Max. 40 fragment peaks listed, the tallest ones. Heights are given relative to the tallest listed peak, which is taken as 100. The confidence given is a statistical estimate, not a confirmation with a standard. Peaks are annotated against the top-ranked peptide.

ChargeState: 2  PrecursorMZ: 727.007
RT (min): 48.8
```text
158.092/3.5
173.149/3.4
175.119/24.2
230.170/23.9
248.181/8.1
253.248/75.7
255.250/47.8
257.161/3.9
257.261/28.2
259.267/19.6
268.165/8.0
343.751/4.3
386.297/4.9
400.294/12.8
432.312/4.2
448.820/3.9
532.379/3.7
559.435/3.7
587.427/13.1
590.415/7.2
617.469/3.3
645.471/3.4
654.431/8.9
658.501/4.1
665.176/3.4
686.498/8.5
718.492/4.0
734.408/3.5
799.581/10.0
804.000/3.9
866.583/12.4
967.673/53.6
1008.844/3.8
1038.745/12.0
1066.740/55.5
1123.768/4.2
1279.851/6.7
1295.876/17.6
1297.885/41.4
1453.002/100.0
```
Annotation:
y1	175.119
y6	654.431
y8	866.583
b1	587.427
b2	686.498
b3	799.581
b4^2+	448.820
b5	967.673
b6	1066.740
b7^2+	590.415
y1-NH3	158.092
y2-NH3	257.161
a1	559.435
a2	658.501
a6	1038.745
prec-NH3^2+	718.492
prec	1453.002
internal PAV	268.165
whole tag	230.170
Possible peptides:
  [TMT6plex]-K[TMT6plex]VLPAVIVR | 0.99
PTMs: a TMT 6/10/11-plex tag on the N-terminus and a TMT 6/10/11-plex tag on K1
Source protein: 60S ribosomal protein L23A (KIW84_031938, A0A9D4W3X7)
Organism: Pisum sativum
Precursor neutral mass: 1451.999 Da
Order not fixed by the main ion series: none

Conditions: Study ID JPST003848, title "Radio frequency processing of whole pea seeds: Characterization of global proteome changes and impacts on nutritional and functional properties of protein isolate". The origin of the sample is Lathyrus oleraceus subsp. oleraceus. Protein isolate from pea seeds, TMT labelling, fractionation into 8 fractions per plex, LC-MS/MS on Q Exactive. The peptides come from proteins digested with trypsin. Source instrument: Q Exactive.